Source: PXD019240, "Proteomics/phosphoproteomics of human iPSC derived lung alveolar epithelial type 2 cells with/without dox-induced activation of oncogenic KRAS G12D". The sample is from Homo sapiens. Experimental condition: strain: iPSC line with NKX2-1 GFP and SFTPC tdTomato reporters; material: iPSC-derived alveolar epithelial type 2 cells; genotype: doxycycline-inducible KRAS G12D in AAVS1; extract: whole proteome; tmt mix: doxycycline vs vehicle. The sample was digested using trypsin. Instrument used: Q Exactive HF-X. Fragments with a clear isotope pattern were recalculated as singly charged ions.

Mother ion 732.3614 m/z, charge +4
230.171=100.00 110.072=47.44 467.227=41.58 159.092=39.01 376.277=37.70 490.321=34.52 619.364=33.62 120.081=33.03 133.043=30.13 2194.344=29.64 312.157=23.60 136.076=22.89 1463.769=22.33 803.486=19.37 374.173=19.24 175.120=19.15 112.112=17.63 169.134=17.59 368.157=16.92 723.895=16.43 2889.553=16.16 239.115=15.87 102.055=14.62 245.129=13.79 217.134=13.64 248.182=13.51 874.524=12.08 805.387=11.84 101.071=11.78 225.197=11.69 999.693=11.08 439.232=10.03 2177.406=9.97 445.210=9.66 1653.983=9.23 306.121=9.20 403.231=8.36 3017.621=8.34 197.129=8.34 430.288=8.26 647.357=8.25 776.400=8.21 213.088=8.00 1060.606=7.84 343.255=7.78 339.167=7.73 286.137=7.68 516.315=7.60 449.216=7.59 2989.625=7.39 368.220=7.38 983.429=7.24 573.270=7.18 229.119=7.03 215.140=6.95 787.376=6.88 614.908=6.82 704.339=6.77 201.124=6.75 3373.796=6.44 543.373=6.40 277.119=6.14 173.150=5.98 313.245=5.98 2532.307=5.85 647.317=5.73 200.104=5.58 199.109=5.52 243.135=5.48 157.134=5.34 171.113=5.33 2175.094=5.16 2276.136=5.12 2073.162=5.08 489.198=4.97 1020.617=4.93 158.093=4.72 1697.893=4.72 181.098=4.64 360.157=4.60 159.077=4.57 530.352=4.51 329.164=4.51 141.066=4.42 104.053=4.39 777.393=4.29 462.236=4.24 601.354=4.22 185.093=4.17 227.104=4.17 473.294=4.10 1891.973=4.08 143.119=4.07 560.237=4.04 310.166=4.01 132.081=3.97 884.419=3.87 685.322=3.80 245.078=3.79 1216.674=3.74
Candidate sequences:
- HTEVPTGTC[+57.0215]PVDPFEAQWAALENK[+229.1629]	probable, 90%
Mass error: -0.2 ppm | Matched intensity: 53% | Cleavages seen: 10 of 23 | Protein: Protein numb homolog (NUMB, P49757) | Position in protein: 603-626 | Organism: Homo sapiens | Residues the ladder does not order: H1-T2, P5-C9, P10-Q17, A20-L21
Explained peaks:
101.071	Q immonium
102.055	E immonium
110.072	H immonium
120.081	F immonium
133.043	C(cam) immonium
159.092	W immonium
230.171	whole tag
239.115	b(2)
312.157	PVD internal
329.164	WAA internal
360.157	DPF internal
368.157	b(3)
374.173	PFE internal
376.277	y(1)
439.232	a(4)
445.210	PFEA internal
449.216	b(4)-H2O
467.227	b(4)
473.294	y(2)-NH3
489.198	DPFE internal
490.321	y(2)
573.270	PFEAQ internal
601.354	y(3)-H2O
619.364	y(3)
647.317	b(6)-H2O
685.322	PVDPFE internal
704.339	b(7)-H2O
803.486	y(5)
805.387	b(8)-H2O
874.524	y(6)
983.429	b(9)
1060.606	y(7)